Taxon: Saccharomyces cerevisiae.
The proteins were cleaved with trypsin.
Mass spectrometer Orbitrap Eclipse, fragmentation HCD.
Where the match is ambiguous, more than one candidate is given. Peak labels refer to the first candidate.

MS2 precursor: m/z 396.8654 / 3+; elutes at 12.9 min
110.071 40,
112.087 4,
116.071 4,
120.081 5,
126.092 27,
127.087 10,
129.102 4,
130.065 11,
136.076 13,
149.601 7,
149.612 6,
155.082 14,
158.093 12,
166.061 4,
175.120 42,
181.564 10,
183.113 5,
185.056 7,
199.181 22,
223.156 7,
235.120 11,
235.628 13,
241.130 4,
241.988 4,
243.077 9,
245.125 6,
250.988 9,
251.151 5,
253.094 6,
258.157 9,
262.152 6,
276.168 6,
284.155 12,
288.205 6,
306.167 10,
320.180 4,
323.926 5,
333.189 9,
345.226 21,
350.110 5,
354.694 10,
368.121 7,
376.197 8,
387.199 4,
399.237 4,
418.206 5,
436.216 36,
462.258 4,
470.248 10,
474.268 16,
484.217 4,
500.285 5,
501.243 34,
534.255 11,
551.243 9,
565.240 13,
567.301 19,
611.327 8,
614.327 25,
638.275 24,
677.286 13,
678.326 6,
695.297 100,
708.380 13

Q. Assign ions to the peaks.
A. 175.12 = y1; 345.23 = y2; 474.27 = y3; 611.33 = y4; 306.17 = y4^2+; 708.38 = y5; 354.69 = y5^2+; 320.18 = y7^3+; 368.12 = b3; 158.09 = y1-17; 350.11 = b3-18; 110.07 = H immonium; 112.09 = R-17 immonium; 126.09 = K(ac)-17 immonium

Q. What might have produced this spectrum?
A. DDHLPHEK[Acetyl]R
How sure: 99%